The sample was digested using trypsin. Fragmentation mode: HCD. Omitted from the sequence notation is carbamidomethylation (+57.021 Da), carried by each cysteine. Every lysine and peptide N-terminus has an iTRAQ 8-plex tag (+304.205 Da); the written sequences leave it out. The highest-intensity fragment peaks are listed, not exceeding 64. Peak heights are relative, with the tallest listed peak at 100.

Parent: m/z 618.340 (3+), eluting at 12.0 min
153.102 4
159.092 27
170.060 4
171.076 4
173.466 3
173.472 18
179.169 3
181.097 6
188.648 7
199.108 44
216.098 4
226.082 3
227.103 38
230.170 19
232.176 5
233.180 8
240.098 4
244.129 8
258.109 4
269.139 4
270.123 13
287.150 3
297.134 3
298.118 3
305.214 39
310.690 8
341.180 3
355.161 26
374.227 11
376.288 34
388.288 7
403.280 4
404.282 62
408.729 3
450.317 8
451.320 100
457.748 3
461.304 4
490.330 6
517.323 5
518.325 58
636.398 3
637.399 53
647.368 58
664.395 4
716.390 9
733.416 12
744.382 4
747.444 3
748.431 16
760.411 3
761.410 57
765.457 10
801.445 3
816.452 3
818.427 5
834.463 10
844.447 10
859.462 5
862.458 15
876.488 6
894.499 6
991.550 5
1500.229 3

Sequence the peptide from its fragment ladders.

The neutral mass calculated from the precursor m/z 618.340 and charge 3+ is 1851.998 Da.

Beginning at water plus a proton (19.018), read the y ions from the C-terminus:
y1 451.320: +432.302 = K(+304.21)
y2 637.399: +186.079 = W
y3 765.457: +128.058 = Q
y4 894.499: +129.042 = E
y5 991.550: +97.051 = P
Spacing between the final y ion and MH+: 861.46 = a gap, not read here

b ions: N-terminus first, starting mass one proton (1.007):
b1 404.282: +403.275 = V with the terminal +304.21
b2 518.325: +114.043 = N
b3 647.368: +129.043 = E
b4 761.410: +114.042 = N
b5 862.458: +101.048 = T

matched_peptide = VNENTPEQWK; calculated_mass = 1851.994 Da.

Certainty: 99%
Peak identities: 451.320: y1; 637.399: y2; 765.457: y3; 894.499: y4; 991.550: y5; 404.282: b1; 518.325: b2; 647.368: b3; 761.410: b4; 862.458: b5; 310.690: y2-NH3 2+; 747.444: y3-H2O; 748.431: y3-NH3; 876.488: y4-H2O; 744.382: b4-NH3; 844.447: b5-H2O; 376.288: a1; 490.330: a2; 733.416: a4; 834.463: a5; 181.097: TP-H2O internal; 199.108: TP internal; 216.098: NT internal; 227.103: PE internal; 240.098: EQ-H2O internal; 258.109: EQ internal; 355.161: PEQ internal; 159.092: immonium W; 305.214: intact tag